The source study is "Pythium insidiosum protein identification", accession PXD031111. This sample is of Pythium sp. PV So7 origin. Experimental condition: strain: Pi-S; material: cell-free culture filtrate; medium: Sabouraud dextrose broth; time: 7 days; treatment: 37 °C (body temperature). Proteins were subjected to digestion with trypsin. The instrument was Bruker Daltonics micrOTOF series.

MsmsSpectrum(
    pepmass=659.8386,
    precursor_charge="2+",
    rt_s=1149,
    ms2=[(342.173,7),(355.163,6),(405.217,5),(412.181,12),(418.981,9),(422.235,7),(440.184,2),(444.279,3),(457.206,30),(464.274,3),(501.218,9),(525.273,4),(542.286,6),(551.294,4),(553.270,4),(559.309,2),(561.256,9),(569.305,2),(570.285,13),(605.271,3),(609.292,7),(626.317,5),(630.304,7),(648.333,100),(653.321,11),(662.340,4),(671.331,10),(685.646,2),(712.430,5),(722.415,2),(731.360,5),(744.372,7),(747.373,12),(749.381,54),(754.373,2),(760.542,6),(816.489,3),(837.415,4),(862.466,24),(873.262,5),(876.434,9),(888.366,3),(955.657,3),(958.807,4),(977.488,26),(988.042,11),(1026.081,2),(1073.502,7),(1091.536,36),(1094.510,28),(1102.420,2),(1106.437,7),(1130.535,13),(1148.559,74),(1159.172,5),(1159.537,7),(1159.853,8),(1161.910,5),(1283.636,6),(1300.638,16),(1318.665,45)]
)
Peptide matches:
- (cam)-IGNDLTPEQFK [likely]
Precursor neutral mass: 1317.663 Da
Assignments: b_3 at 342.173; int(PEQ) at 355.163; y_3-NH3 at 405.217; y_3 at 422.235; b_4-NH3 at 440.184; b_4 at 457.206; b_5-NH3 at 553.270; b_5 at 570.285; y_5 at 648.333; b_6-H2O at 653.321; b_6 at 671.331; y_6-H2O at 731.360; y_6 at 749.381; y_7 at 862.466; y_8 at 977.488; y_9 at 1091.536; y_10-H2O at 1130.535; y_10 at 1148.559; precursor at 1318.665